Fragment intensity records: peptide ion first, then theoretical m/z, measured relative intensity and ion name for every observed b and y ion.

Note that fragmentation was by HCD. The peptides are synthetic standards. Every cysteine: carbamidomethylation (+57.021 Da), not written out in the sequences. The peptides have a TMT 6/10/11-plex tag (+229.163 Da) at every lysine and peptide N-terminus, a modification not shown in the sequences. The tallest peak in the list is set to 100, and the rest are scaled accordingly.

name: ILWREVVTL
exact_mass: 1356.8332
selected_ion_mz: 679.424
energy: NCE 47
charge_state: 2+
mz_array: [132.1019, 233.1496, 343.2543, 399.7630, 456.3383, 464.2843, 513.8185, 642.4177, 716.4301, 902.5094, 927.5613, 1015.5935, 1026.6298]
intensity_array: [13, 27, 84, 30, 100, 31, 11, 37, 8, 15, 5, 11, 4]
annotation: ["y1", "y2", "b1", "b4(2+)", "b2", "b5(2+)", "b6(2+)", "b3", "y6", "y7", "b5", "y8", "b6"]

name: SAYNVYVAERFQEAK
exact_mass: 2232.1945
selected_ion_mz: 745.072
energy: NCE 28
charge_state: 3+
mz_array: [317.2022, 376.2757, 388.2393, 447.3128, 504.2954, 551.3027, 568.8167, 576.3555, 653.8694, 665.3456, 691.8669, 704.4140, 735.4011, 764.4140, 784.9354, 841.9568, 851.4824, 893.9517, 923.4885, 927.4774, 959.0070, 1007.5836, 1026.5458, 1097.5829, 1226.6255]
intensity_array: [33, 100, 29, 62, 33, 24, 10, 29, 10, 57, 24, 33, 33, 71, 10, 19, 38, 29, 24, 43, 29, 14, 19, 14, 10]
annotation: ["b1", "y1", "b2", "y2", "y6(2+)", "b3", "y7(2+)", "y3", "y9(2+)", "b4", "b10(2+)", "y4", "y10(2+)", "b5", "y11(2+)", "y12(2+)", "y5", "b13(2+)", "y13(2+)", "b6", "y14(2+)", "y6", "b7", "b8", "b9"]

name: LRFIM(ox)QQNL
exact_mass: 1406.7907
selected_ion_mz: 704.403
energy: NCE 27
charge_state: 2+
mz_array: [246.1448, 343.2543, 374.2034, 453.7753, 499.3554, 502.2620, 517.8046, 581.8339, 638.8553, 646.4238, 649.2974, 759.5079, 906.5433, 1034.6018, 1065.5510, 1162.6604]
intensity_array: [15, 6, 6, 4, 6, 3, 10, 54, 100, 3, 4, 10, 8, 6, 5, 10]
annotation: ["y2", "b1", "y3", "b5(2+)", "b2", "y4", "b6(2+)", "b7(2+)", "b8(2+)", "b3", "y5", "b4", "b5", "b6", "y8", "b7"]